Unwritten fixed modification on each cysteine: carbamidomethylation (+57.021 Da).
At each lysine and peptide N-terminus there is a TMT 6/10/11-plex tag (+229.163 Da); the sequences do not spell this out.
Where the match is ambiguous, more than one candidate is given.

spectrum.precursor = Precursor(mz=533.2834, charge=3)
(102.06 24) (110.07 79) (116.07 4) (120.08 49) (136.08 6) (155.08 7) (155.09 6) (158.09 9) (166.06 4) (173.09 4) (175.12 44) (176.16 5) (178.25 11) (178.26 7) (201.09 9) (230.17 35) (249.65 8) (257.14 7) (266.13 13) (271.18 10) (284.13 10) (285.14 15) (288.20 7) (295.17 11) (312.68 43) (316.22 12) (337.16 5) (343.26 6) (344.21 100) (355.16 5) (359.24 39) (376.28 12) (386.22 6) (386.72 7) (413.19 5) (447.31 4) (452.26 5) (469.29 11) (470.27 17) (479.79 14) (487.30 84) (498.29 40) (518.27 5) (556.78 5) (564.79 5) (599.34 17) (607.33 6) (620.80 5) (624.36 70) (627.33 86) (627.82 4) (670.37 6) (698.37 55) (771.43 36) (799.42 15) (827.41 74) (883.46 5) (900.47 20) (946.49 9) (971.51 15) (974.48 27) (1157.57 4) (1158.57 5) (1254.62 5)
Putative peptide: NPGEAEFHQALR
Conf.: confident
Could also be: none in contention
Chemical formula: C67[13C]4H109N20[15N]O21; Calculated monoisotopic mass: 1596.8211 Da; Precursor error: +4.5 ppm; Backbone bonds with an ion: 11 of 11; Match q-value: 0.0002
Peak identities: y1 = 175.12, y2 = 288.20, y3 = 359.24, y4 = 487.30, y5 = 624.36, y5^2 = 312.68, y6 = 771.43, y6^2 = 386.22, y7 = 900.47, y8 = 971.51, y10 = 1157.57, y11 = 1254.62, y11^2 = 627.82, b1 = 344.21, b3 = 498.29, b4 = 627.33, b5 = 698.37, b6 = 827.41, b7 = 974.48, y1-17 = 158.09, y2-17 = 271.18, y4-18 = 469.29, y4-17 = 470.27, y5-17 = 607.33, a1 = 316.22, a4 = 599.34, a5 = 670.37, a7 = 946.49, precursor^2 = 799.42, internal PG = 155.08, internal EA-28 = 173.09, internal EA = 201.09, internal FH-28 = 257.14, internal HQ = 266.13, internal PGE = 284.13, internal FH = 285.14, internal HQA = 337.16, internal PGEA = 355.16, internal FHQ = 413.19, Imm-E = 102.06, Imm-H = 110.07, Imm-F = 120.08, tag ion = 230.17, y10 M+1 = 1158.57

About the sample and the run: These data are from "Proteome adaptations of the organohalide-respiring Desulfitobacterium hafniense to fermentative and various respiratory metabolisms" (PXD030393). The sample was obtained from Desulfitobacterium hafniense DCB-2. Experimental condition: strain: DCB-2; material: cells; extract: OFF-Gel peptide fraction; fraction: 02. The peptides come from proteins digested with trypsin. Acquired on Orbitrap Fusion Lumos with HCD.